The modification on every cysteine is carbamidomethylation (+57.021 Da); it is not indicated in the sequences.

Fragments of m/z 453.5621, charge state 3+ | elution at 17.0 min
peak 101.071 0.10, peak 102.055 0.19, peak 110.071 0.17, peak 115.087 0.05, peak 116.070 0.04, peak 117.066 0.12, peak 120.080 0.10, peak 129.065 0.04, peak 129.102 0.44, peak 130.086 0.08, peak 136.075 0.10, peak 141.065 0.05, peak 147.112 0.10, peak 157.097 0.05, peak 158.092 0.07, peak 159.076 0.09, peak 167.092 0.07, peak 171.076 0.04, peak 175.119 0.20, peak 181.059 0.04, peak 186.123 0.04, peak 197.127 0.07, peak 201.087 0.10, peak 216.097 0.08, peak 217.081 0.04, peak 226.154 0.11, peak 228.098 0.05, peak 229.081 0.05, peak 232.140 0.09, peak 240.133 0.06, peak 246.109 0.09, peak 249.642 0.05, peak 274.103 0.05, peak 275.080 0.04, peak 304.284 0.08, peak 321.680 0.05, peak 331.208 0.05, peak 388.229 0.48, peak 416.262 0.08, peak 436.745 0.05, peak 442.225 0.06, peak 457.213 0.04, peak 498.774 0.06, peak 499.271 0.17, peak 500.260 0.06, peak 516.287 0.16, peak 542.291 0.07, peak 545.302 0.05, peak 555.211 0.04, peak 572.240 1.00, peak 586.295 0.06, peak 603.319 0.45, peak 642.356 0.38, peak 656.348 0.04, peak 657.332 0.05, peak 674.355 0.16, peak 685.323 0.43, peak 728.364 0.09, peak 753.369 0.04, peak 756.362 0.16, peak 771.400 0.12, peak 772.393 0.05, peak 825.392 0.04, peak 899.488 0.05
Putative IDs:
* RGGEGDLASQGVGR	0.99
PTMs: none
Calculated mass: 1357.6698 Da
Matched intensity: 59%
Cleavages seen: 9 of 13
Source protein: Putative omega secalin (TGGT1_231960, S7WBR2)
Position in protein: 406-419
Measured neutral mass: 1357.664 Da
Stretches of unproven order: R1-G5
Fragment ions:
- 175.119: y1
- 232.140: y2
- 331.208: y3
- 388.229: y4
- 516.287: y5
- 603.319: y6
- 674.355: y7
- 457.213: b5
- 572.240: b6
- 685.323: b7
- 756.362: b8
- 158.092: y1-NH3
- 586.295: y6-NH3
- 656.348: y7-H2O
- 657.332: y7-NH3
- 555.211: b6-NH3
- 728.364: a8
- 129.102: internal GV-CO
- 141.065: internal AS-H2O
- 157.097: internal GV
- 159.076: internal AS
- 216.097: internal SQ
- 101.071: Imm-Q
- 102.055: Imm-E

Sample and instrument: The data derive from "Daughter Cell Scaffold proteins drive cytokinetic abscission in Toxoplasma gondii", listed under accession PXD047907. The sample comes from Toxoplasma gondii GT1. The study characterises Daughter Cell Scaffold proteins (DCS1, DCS2, PP2A-B2/DCS3) needed for cytokinetic abscission in Toxoplasma gondii tachyzoites. HA-tagged auxin-degradable strains and the parental Tir1 strain were used in anti-HA co-immunoprecipitations, with input and bound fractions analysed by mass spectrometry to find interacting partners. Experimental condition: material: tachyzoites. The protease here was trypsin. These spectra were measured on Q Exactive.